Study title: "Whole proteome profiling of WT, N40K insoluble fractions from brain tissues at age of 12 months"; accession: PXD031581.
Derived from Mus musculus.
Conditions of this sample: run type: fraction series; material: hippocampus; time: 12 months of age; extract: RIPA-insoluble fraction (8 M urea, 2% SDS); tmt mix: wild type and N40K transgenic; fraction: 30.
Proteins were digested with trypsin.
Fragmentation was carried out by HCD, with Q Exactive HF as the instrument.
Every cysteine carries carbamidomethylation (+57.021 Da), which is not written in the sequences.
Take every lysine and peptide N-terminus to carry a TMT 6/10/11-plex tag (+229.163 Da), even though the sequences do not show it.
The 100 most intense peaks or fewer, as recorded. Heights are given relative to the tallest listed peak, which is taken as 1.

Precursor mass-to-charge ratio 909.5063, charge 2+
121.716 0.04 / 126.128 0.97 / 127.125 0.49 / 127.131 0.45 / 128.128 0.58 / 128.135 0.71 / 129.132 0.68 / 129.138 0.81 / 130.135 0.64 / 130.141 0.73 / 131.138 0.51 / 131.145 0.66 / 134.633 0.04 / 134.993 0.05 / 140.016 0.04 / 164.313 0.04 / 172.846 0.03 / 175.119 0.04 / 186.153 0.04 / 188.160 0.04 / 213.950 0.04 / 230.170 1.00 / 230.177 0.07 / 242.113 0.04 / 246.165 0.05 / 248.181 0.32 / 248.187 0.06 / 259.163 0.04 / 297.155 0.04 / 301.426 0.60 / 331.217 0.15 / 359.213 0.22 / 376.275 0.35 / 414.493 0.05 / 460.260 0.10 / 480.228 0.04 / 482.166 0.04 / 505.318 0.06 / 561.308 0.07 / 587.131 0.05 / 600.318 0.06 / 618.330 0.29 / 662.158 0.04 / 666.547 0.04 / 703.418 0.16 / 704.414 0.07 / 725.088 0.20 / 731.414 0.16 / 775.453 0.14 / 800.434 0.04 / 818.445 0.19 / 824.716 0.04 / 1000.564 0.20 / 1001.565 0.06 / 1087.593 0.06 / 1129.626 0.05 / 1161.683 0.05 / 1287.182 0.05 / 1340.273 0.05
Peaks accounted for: 376.275 (y1+), 505.318 (y2+), 775.453 (y5+), 1000.564 (y7+), 1087.593 (y8+), 359.213 (b1+), 460.260 (b2+), 561.308 (b3+), 618.330 (b4+), 731.414 (b5+), 818.445 (b6+), 600.318 (b4-H2O+), 800.434 (b6-H2O+), 331.217 (a1+), 703.418 (a5+), 297.155 (internal-PQA), 230.170 (tag ion), 126.128 (reporter ion), 127.125 (reporter ion), 127.131 (reporter ion), 128.128 (reporter ion), 128.135 (reporter ion), 129.132 (reporter ion), 129.138 (reporter ion), 130.135 (reporter ion), 130.141 (reporter ion), 131.138 (reporter ion), 131.145 (reporter ion), 1001.565 (y7+ isotope)
ID: ETTGLSPQAAQEK
Confidence: 99%
Elemental formula: C72[13C]8H134N18[15N]2O27
Calculated monoisotopic mass: 1816.9936 Da
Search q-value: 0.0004
Taxon: Mus musculus
Order not shown by the fragments: P7-Q8, A9-Q11